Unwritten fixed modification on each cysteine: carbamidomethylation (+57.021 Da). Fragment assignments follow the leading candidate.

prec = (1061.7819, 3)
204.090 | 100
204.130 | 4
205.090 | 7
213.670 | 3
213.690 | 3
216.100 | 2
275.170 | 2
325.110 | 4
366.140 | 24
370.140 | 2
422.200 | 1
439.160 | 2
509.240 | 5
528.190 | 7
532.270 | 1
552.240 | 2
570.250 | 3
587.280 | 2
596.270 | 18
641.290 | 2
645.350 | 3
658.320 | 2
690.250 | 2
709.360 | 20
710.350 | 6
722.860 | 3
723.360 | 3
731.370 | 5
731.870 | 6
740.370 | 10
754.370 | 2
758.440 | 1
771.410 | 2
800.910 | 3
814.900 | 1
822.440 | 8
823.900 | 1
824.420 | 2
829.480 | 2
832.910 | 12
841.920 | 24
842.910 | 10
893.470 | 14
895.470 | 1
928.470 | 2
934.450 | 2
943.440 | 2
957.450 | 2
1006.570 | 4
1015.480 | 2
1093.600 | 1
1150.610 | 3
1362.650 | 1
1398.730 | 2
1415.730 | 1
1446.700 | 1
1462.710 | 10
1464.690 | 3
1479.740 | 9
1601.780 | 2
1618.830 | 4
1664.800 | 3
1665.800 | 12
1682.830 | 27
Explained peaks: 275.170 [y3 +AGK], 422.200 [y4 +M[Oxidation]], 509.240 [y5 +S], 596.270 [y6 +S], 709.360 [y7 +I], 822.440 [y8 +I], 893.470 [y9 +A], 1006.570 [y10 +I], 1093.600 [y11 +S], 1150.610 [y12 +G], 216.100 [b2 +QS], 587.280 [b6], 658.320 [b7 +A], 771.410 [b8 +I], 532.270 [y6-CH4SO], 758.440 [y8-CH4SO], 829.480 [y9-CH4SO], 370.140 [b4-NH3], 570.250 [b6-NH3], 641.290 [b7-NH3], 754.370 [b8-NH3], 204.090 [oxonium HexNAc], 366.140 [oxonium HexHexNAc], 528.190 [oxonium Hex2HexNAc], 740.370 [Y0^2], 841.920 [Y1^2], 943.440 [Y2^2], 1479.740 [Y0], 1682.830 [Y1]
Sequence: QSN[Glycan:HexNAc2Hex8]GSIAIISSM[Oxidation]AGK isolated at M+1, 90%
Chemical formula: C124H212N20O73S; Matched intensity: 70%; Bond coverage: 11 of 14; Observed mass: 3182.324 Da (M+1 peak); Stretches of unproven order: Q1-S2, A13-K15

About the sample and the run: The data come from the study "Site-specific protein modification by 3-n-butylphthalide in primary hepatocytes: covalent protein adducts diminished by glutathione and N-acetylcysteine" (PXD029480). The sample was obtained from Rattus norvegicus. The study compares the hepatotoxicity of 3-n-butylphthalide and its major metabolites in primary human and rat hepatocytes, and maps covalent protein adducts formed by the reactive metabolite 3-OH-NBP. It also tests whether glutathione or N-acetylcysteine reduces these adducts. The single deposited run appears to be a control sample from rat hepatocytes. Digest: trypsin. The data come from Q Exactive HF-X.